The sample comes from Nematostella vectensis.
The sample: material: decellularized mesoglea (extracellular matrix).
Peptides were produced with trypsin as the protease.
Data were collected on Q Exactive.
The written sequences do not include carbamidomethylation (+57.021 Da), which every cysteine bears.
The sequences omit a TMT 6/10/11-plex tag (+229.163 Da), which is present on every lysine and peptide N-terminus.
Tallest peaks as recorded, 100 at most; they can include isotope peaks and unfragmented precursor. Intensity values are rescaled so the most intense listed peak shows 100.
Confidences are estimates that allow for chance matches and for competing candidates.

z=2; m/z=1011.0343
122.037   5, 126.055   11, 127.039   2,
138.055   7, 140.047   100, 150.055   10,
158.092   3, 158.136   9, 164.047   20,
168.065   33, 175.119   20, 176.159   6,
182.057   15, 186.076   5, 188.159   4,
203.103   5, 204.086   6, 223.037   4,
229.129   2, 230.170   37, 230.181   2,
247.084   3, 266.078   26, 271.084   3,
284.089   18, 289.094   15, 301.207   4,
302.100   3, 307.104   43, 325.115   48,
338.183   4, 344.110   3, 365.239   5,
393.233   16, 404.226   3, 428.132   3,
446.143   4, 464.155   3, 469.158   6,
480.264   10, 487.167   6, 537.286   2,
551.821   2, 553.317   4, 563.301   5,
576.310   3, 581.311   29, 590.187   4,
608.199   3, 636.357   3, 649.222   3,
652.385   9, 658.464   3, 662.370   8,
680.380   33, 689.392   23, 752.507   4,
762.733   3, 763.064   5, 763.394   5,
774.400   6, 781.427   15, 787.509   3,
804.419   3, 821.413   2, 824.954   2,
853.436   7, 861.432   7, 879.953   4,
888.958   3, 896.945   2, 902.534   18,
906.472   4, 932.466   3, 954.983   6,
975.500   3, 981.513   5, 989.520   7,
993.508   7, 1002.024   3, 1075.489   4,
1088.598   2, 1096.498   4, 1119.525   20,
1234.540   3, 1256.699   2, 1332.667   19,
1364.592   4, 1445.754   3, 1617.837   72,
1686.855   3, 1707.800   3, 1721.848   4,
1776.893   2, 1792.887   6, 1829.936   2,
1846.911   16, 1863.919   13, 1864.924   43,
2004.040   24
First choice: AKEN[+0.9840]GEEDITASAAR
Estimated probability: 99%
Could also be: none in contention
Modified residues: deamidation on N4
Monoisotopic mass: 2020.0479 Da
Precursor error: +3.1 ppm
From protein: Spectrin beta chain (NEMVEDRAFT_v1g165235, A7S1C0)
Location: 2123-2137
Protein's organism: Nematostella vectensis
Residues the ladder does not order: G5-E6, T10-A11, S12-A14
Identified fragments: 175.12 (y1) | 404.23 (y4) | 576.31 (y6) | 689.39 (y7) | 804.42 (y8) | 1119.53 (y11) | 301.21 (b1) | 658.46 (b2) | 787.51 (b3) | 902.53 (b4) | 1088.60 (b6) | 1332.67 (b8) | 1445.75 (b9) | 1617.84 (b11) | 158.09 (y1-NH3) | 229.13 (y2-NH3) | 1686.86 (b12-H2O) | 1002.02 (parent-H2O²⁺) | 284.09 (internal-EN[+0.9840]G-H2O) | 302.10 (internal-EN[+0.9840]G) | 230.17 (tag ion)